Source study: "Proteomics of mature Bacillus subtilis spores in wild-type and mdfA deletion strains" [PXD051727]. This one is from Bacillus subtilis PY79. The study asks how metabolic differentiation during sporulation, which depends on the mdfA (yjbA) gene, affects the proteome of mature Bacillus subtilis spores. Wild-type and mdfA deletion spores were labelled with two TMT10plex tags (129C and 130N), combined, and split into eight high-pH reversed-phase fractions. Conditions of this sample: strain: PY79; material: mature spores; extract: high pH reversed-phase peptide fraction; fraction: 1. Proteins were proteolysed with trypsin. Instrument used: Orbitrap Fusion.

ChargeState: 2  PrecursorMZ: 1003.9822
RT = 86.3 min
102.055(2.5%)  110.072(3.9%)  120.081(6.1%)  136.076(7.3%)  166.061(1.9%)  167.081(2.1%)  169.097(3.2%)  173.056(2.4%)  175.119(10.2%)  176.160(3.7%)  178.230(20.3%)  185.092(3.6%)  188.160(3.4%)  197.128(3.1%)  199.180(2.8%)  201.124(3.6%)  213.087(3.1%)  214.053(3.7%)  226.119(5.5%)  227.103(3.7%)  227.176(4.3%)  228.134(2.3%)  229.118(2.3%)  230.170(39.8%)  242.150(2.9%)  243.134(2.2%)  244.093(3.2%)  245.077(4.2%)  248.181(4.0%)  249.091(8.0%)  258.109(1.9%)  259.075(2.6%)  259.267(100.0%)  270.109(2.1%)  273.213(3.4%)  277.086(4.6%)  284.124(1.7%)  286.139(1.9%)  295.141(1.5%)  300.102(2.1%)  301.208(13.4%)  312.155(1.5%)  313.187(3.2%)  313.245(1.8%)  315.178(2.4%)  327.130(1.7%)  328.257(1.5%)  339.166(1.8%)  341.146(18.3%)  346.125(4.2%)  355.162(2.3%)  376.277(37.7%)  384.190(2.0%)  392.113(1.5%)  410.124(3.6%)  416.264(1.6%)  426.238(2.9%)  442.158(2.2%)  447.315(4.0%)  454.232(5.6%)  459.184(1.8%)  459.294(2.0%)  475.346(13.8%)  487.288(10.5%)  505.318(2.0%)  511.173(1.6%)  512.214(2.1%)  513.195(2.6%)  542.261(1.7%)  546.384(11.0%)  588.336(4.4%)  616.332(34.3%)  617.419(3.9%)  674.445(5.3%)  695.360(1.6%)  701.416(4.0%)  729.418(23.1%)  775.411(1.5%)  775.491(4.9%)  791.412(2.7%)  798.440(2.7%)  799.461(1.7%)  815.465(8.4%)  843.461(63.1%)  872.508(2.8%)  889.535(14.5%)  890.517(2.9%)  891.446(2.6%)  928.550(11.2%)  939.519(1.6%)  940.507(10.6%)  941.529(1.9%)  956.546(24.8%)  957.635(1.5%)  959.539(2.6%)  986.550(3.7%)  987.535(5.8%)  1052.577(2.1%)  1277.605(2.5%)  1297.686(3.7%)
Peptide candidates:
* [TMT6plex]-AWELNLPAGDLSTM[Oxidation]ED (0.99)
Chemical formula: C84[13C]4H136N19[15N]O31S
Theoretical neutral mass: 2005.9506 Da
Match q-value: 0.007
Observed mass: 2005.950 Da
Stretches of unproven order: P7-S12, M14-D16
Fragment assignments:
imm E 102.055
PAG internal 226.119
whole tag 230.170
AGD internal 244.093
y2-H2O 245.077
a1 273.213
GDL internal 286.139
b1 301.208
PAGD internal 341.146
y3-CH4SO 346.125
y3-H2O 392.113
y3 410.124
PAGDL internal 454.232
a2 459.294
b2 487.288
y4 511.173
a3 588.336
b3 616.332
b4 729.418
a5 815.465
b5 843.461
a6 928.550
b6-NH3 939.519
b6 956.546